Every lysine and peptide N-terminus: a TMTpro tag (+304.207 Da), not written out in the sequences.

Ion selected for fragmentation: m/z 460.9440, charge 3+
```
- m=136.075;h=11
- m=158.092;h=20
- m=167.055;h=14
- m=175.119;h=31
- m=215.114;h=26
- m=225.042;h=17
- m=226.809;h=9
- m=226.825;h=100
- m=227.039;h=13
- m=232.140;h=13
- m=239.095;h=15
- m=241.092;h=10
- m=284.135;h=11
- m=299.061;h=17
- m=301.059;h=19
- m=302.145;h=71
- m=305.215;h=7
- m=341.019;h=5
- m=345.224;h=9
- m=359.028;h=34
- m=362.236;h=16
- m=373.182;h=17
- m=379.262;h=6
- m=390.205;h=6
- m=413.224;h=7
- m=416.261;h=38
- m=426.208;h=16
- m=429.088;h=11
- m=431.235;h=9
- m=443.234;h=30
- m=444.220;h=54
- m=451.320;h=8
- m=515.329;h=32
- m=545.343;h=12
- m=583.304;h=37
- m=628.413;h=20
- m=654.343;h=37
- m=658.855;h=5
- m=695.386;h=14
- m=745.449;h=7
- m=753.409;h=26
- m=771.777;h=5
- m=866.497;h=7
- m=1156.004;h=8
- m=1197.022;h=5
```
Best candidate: YDAVLVAIGR 99%
Elemental formula: C57[13C]7H106N14[15N]2O17
Theoretical neutral mass: 1379.8097 Da
Mass error: +0.3 ppm
Matched intensity: 35%
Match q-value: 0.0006
Stretches of unproven order: Y1-D2
Annotated peaks: 175.12 y1; 232.14 y2; 345.22 y3; 416.26 y4; 515.33 y5; 628.41 y6; 583.30 b2; 654.34 b3; 753.41 b4; 866.50 b5; 158.09 y1-NH3; 215.11 y2-NH3; 136.08 immonium Y; 305.22 cleaved tag

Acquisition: Protease: trypsin. Run on Orbitrap Fusion Lumos.